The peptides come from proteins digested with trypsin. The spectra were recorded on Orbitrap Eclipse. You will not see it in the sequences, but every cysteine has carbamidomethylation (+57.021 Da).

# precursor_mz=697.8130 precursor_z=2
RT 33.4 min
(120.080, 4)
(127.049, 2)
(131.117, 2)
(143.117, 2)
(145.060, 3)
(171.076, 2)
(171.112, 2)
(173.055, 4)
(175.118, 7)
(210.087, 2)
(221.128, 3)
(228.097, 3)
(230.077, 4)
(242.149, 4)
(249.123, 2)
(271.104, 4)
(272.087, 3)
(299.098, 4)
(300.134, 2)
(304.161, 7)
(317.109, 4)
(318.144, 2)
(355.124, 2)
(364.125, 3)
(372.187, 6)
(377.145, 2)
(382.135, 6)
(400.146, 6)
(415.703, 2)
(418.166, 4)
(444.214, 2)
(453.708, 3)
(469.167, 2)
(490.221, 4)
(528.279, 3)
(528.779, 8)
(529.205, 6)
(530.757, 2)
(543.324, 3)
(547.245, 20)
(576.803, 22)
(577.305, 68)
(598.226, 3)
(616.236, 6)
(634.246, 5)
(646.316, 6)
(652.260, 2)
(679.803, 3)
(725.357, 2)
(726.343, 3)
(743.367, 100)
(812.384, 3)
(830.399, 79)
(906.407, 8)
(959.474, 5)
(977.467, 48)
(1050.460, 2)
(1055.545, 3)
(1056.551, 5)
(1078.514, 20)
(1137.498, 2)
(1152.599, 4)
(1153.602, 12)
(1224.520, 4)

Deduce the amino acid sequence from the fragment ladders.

Converting the precursor at m/z 697.8130 (2+) to neutral mass gives 1393.611 Da.

Reading the y ions from the C-terminus, with water plus a proton (19.018) as the start:
y1 175.118: +156.100 = R
y2 304.161: +129.043 = E
y ion 490.221: +186.060 = perhaps W, or A + D, or E + G (order unknown)
y ion 547.245: +57.024 = G
y ion 646.316: +99.071 = V
y ion 743.367: +97.051 = P
y ion 830.399: +87.032 = S
y ion 977.467: +147.068 = F
y ion 1078.514: +101.047 = T
From: last y ion; to: whole peptide (MH+); difference: 316.10 = an unresolved gap

Take a proton (1.007) as the start and read the b series from the N-terminus:
b2 173.055: +172.048 = perhaps D + G (order unknown)
b3 230.077: +57.022 = G
b4 317.109: +87.032 = S
b ion 652.260: +335.151 = an unresolved gap

These singly charged ions give only part of the sequence: [172.048]GSTFSPVG[186.060]ER.

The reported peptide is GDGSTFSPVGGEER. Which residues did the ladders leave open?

172.048 Da is GD, whose residues add up to 172.048.
186.060 Da is GE, whose residues add up to 186.064.
The peptide's calculated mass is 1393.611 Da.

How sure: 0.99
Interpreted peaks:
120.080: imm F
145.060: a2
173.055: b2
175.118: y1
221.128: int TF-CO
230.077: b3
249.123: int TF
299.098: b4-H2O
304.161: y2
317.109: b4
372.187: y7²⁺
400.146: b5-H2O
415.703: y8²⁺
490.221: y4
530.757: y10-H2O²⁺
547.245: y5
634.246: b7-H2O
646.316: y6
652.260: b7
725.357: y7-H2O
726.343: y7-NH3
743.367: y7
812.384: y8-H2O
830.399: y8
977.467: y9
1078.514: y10